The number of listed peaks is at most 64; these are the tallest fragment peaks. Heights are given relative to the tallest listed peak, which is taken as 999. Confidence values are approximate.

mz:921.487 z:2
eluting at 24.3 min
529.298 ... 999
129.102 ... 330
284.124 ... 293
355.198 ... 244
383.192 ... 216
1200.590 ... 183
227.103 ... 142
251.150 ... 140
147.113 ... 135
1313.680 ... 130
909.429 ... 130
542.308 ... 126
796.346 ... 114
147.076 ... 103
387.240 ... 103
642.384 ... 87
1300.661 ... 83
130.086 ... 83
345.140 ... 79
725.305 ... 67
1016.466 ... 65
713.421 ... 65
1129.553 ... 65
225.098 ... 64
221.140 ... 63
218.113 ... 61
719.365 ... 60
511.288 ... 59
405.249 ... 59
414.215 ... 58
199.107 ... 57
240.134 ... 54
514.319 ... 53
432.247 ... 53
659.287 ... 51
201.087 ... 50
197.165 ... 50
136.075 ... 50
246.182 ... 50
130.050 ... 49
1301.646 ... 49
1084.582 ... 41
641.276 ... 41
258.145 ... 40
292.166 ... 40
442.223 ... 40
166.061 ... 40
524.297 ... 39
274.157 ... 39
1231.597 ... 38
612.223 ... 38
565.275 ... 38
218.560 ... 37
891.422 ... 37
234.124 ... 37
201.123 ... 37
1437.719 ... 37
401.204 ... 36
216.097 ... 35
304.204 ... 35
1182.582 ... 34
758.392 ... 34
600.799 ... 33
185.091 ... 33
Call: KYIHSEEELAIPEGVK, probability 0.99
Backbone bonds with an ion: 11 of 15
Source protein: Ribosomal protein L6 (AA0117_g6418, A0A177DJV1)
Precursor neutral mass: 1840.959 Da
Stretches of unproven order: K1-Y2, S5-E6, E13-G14
Ions assigned:
y1-H2O	129.102
y1-NH3	130.086
immonium Y	136.075
y1	147.113
PE-CO internal	199.107
HS internal	225.098
PE internal	227.103
y2	246.182
IH internal	251.150
b2-H2O	274.157
PEG internal	284.124
b2	292.166
PEGV internal	383.192
b3-H2O	387.240
b3	405.249
YIH internal	414.215
y4	432.247
y5-H2O	511.288
b4-H2O	524.297
y5	529.298
b4	542.308
b9++	565.275
b10++	600.799
y6	642.384
y7	713.421
y13++	719.365
b6	758.392
b8	1016.466
y10	1084.582
b9	1129.553
b10-H2O	1182.582
b10	1200.590
y12	1300.661
b11	1313.680
y13	1437.719

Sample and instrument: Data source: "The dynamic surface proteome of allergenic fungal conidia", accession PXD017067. Sample conditions: organism: Alternaria alternata; material: resting conidia. Peptides were generated by digestion with trypsin. Run on Q Exactive.